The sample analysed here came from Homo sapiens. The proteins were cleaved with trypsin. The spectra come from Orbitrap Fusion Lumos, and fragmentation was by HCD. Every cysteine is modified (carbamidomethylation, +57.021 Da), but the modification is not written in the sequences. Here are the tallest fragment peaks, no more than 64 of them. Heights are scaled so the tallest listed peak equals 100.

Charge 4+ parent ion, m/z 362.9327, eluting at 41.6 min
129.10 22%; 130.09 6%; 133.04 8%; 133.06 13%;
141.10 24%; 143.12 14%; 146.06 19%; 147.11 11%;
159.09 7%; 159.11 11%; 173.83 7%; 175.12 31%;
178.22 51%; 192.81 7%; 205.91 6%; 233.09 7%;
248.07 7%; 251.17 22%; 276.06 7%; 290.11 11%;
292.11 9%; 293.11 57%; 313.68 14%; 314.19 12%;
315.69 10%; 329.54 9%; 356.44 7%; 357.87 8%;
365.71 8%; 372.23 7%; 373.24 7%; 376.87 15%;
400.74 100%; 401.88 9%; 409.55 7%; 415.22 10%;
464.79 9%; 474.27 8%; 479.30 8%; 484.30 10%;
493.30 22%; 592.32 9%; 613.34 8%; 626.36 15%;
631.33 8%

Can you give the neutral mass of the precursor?
The calculation (m/z − 1.00728) × 4 returns 1447.702 Da.

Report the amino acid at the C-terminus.
Arginine, written R.

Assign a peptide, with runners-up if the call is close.
MDCK[GG]GLEAVRR - 99%

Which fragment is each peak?
| m/z | ion |
|---|---|
| 400.74 | y7^2 |
| 175.12 | y1 |
| 251.17 | y4^2 |
| 314.19 | y2-NH3 |
| 315.69 | y5^2 |
| 484.30 | y4-NH3 |
| 133.04 | immonium C(cam) |
| 613.34 | y5-NH3 |
| 372.23 | y6^2 |